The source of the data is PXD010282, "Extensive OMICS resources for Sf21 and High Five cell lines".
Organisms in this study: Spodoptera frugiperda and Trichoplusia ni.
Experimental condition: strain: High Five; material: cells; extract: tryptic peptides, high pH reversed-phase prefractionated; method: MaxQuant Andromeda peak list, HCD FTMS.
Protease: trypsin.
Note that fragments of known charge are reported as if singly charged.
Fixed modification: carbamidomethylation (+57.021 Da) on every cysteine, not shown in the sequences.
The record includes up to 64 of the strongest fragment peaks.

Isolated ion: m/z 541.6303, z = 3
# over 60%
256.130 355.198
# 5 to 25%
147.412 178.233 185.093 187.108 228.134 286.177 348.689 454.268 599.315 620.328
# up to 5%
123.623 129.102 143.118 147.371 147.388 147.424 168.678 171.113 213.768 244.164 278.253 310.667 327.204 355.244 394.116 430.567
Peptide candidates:
1. KNENIPPPLPPNHR, tentative
Precursor neutral mass: 1621.869 Da
Fragment assignments: 620.328 [y5]; 310.667 [y5(2+)]; 599.315 [b5]; 348.689 [b6(2+)]